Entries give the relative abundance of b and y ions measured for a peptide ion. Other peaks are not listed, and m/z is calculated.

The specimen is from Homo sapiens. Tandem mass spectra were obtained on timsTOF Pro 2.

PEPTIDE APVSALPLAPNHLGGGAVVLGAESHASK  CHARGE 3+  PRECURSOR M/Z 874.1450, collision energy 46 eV
355.198 <40> <b4>
426.235 <40> <b5>
442.241 <23> <y4>
450.233 <55> <y9^2>
529.273 <45> <y5>
539.319 <100> <b6>
549.301 <50> <y11^2>
584.820 <30> <y12^2>
584.827 <26> <b12^2>
641.369 <38> <b13^2>
658.315 <29> <y6>
729.353 <42> <y7>
749.456 <30> <b8>
786.374 <26> <y8>
795.423 <25> <y17^2>
811.954 <58> <b18^2>
820.493 <30> <b9>
852.445 <29> <y18^2>
899.458 <25> <y9>
900.971 <35> <y19^2>
936.490 <27> <y20^2>
993.032 <11> <y21^2>
1031.588 <35> <b11>
1041.558 <63> <y22^2>
1090.097 <49> <b24^2>
1098.100 <40> <y23^2>
1133.619 <31> <y24^2>
1168.632 <36> <y12>
1168.647 <31> <b12>
1177.135 <32> <y25^2>
1225.654 <11> <y13>
1226.669 <29> <y26^2>
1275.195 <9> <y27^2>
1339.696 <50> <y15>
1452.781 <19> <y16>
1452.796 <29> <b16>

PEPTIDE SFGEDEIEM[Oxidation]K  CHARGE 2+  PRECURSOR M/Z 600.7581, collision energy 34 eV
423.191 <62> <y3>
665.241 <70> <b6>
665.317 <88> <y5>
778.325 <100> <b7>
780.344 <57> <y6>
909.387 <38> <y7>
966.408 <77> <y8>

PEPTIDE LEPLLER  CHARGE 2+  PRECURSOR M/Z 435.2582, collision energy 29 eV
304.162 <93> <y2>
340.187 <28> <b3>
417.246 <89> <y3>
530.330 <94> <y4>
627.382 <100> <y5>
756.425 <57> <y6>

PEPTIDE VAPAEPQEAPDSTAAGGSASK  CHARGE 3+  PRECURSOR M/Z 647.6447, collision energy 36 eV
153.095 <7> <y3^2>
305.182 <35> <y3>
506.257 <57> <y6>
524.749 <72> <y12^2>
577.294 <100> <y7>
648.331 <43> <y8>
749.379 <55> <y9>
822.399 <30> <b8>
836.411 <17> <y10>
1048.491 <52> <y12>

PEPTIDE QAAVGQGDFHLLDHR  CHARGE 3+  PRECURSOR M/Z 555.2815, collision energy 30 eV
271.140 <30> <b3>
312.178 <41> <y2>
370.208 <36> <b4>
395.720 <55> <y6^2>
427.205 <40> <y3>
469.254 <40> <y7^2>
526.767 <49> <y8^2>
540.289 <45> <y4>
555.278 <45> <y9^2>
555.289 <85> <b6>
612.310 <24> <b7>
619.307 <73> <y10^2>
647.818 <100> <y11^2>
653.373 <41> <y5>
676.833 <41> <b13^2>
697.352 <37> <y12^2>
732.871 <41> <y13^2>
745.363 <34> <b14^2>
768.389 <37> <y14^2>
790.432 <41> <y6>
874.405 <34> <b9>
937.500 <5> <y7>
1052.527 <30> <y8>
1109.549 <10> <y9>
1294.629 <21> <y11>